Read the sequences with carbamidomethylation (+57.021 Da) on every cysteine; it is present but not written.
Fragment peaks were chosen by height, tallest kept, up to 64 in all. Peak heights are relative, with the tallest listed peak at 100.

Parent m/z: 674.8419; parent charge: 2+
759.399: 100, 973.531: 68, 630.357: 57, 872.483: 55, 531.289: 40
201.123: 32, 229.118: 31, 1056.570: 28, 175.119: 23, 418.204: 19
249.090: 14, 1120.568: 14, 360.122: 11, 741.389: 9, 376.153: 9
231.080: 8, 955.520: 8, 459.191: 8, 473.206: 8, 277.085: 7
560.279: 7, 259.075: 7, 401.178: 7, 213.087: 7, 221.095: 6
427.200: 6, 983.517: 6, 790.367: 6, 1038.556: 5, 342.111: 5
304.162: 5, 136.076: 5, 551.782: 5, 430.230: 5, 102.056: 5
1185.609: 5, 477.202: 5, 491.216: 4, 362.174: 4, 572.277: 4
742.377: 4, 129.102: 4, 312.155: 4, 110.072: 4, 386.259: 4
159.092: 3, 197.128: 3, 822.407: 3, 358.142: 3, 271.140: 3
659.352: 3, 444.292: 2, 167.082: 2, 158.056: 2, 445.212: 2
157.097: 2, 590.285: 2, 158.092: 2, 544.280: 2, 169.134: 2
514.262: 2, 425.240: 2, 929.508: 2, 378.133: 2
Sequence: VEM(ox)TLEVLNER - very high, 99%
Mods: oxidation on M3
Elemental formula: C56H97N15O21S
Monoisotopic mass: 1347.6704 Da
Explained intensity: 85%
Protein match: Myoferlin (Myof, Q69ZN7)
Residues: 1953-1963
Taxon: Mus musculus
Observed mass: 1347.669 Da
Residues whose order the peaks leave open: V1-E2
Annotated peaks: 759.399 -> y6+, 973.531 -> y8+, 630.357 -> y5+, 872.483 -> y7+, 531.289 -> y4+, 201.123 -> a2+, 229.118 -> b2+, 1056.570 -> y9-CH4SO+, 175.119 -> y1+, 418.204 -> y3+, 249.090 -> int(M(ox)T), 1120.568 -> y9+, 360.122 -> int(EM(ox)T-H2O), 741.389 -> y6-H2O+, 376.153 -> b3+, 231.080 -> int(M(ox)T-H2O), 955.520 -> y8-H2O+, 459.191 -> b4-H2O+, 277.085 -> int(EM(ox)), 259.075 -> int(EM(ox)-H2O), 401.178 -> y3-NH3+, 221.095 -> int(M(ox)T-CO), 304.162 -> y2+, 551.782 -> y9-H2O++, 102.056 -> Imm-E, 1185.609 -> y10-CH4SO+, 477.202 -> b4+, 491.216 -> int(EM(ox)TL), 362.174 -> int(M(ox)TL), 572.277 -> b5-H2O+, 742.377 -> y6-NH3+, 312.155 -> b3-CH4SO+, 358.142 -> b3-H2O+, 590.285 -> b5+, 158.092 -> y1-NH3+, 514.262 -> y4-NH3+, 378.133 -> int(EM(ox)T)

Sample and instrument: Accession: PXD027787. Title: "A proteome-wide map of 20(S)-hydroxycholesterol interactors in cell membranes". Sample origin: Mus musculus. Conditions of this sample: strain: NIH3T3; material: cell lysate; extract: biotinylated 20(S)-hydroxycholesterol probe pulldown. Digestion was done with trypsin. Ion dissociation was performed by HCD.